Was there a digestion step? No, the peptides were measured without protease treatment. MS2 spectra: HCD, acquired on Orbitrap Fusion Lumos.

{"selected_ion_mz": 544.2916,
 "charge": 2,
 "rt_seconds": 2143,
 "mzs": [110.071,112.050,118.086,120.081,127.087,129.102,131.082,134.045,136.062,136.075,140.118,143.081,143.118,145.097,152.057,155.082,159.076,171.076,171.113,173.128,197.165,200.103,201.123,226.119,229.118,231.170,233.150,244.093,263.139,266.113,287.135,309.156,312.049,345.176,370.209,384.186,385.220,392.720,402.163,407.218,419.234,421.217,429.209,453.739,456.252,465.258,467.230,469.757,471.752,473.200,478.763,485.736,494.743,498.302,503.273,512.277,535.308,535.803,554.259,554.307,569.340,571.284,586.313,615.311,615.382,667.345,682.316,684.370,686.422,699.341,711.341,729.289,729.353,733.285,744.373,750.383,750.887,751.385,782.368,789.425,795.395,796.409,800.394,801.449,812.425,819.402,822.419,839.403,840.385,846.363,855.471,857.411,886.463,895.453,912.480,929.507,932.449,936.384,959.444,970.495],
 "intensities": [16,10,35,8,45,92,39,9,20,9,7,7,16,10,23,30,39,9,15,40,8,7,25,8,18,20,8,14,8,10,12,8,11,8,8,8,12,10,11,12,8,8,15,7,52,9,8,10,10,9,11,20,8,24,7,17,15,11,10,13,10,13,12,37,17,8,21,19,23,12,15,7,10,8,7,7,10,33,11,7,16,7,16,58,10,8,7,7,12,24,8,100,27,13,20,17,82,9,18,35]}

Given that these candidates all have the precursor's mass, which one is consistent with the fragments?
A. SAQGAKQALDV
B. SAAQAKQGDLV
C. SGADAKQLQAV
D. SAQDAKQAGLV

Answer: D (SAQDAKQAGLV). Matched fragment ions of the b and y series: 8 for A, 8 for B, 4 for C and 16 for D.

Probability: 0.99
Fragment matches: 118.086: y1; 131.082: a2; 159.076: b2; 231.170: y2; 287.135: b3; 370.209: int QAGL; 385.220: int KQAG; 402.163: b4; 429.209: b9^2; 456.252: y9-H2O^2; 465.258: y9^2; 473.200: b5; 615.382: y6; 686.422: y7; 711.341: b7-H2O; 729.353: b7; 800.394: b8; 801.449: y8; 839.403: b9-H2O; 840.385: b9-NH3; 857.411: b9; 912.480: y9-NH3; 929.507: y9; 970.495: b10